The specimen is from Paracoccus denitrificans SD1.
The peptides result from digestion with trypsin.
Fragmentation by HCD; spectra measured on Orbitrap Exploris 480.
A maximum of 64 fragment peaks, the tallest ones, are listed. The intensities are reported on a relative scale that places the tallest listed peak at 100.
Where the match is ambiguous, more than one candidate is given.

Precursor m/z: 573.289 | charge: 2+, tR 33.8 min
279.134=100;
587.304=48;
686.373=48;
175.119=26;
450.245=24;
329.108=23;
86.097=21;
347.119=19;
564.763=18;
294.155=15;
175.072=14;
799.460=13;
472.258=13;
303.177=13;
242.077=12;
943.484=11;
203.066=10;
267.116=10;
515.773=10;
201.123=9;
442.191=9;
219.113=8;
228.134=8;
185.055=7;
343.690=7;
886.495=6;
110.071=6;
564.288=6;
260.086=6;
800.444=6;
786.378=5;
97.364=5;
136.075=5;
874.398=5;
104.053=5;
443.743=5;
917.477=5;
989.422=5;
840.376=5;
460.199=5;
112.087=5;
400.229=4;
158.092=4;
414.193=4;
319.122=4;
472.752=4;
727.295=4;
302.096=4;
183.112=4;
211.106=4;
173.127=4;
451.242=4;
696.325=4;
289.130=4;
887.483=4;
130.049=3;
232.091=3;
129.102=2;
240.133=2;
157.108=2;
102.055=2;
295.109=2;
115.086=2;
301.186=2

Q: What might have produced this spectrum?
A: {"DSGSIVHFGAR": 0.99}

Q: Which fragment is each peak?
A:
86.097	Imm-L/I
110.071	Imm-H
112.087	Imm-R-NH3
157.108	y_1-H2O
158.092	y_1-NH3
173.127	internal SI-CO
175.072	a_2
175.119	y_1
183.112	internal SI-H2O
185.055	b_2-H2O
201.123	internal SI
203.066	b_2
232.091	a_3
242.077	b_3-H2O
260.086	b_3
294.155	y_5++
303.177	y_3
319.122	a_4
329.108	b_4-H2O
343.690	y_6++
347.119	b_4
400.229	y_7++
442.191	b_5-H2O
443.743	y_8++
450.245	y_4
460.199	b_5
472.258	y_9++
515.773	y_10++
564.288	prec-H2O++
587.304	y_5
686.373	y_6
696.325	b_7
799.460	y_7
886.495	y_8

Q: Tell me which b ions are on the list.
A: b2, b3, b4, b5 and b7.

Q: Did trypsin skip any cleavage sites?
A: No missed sites.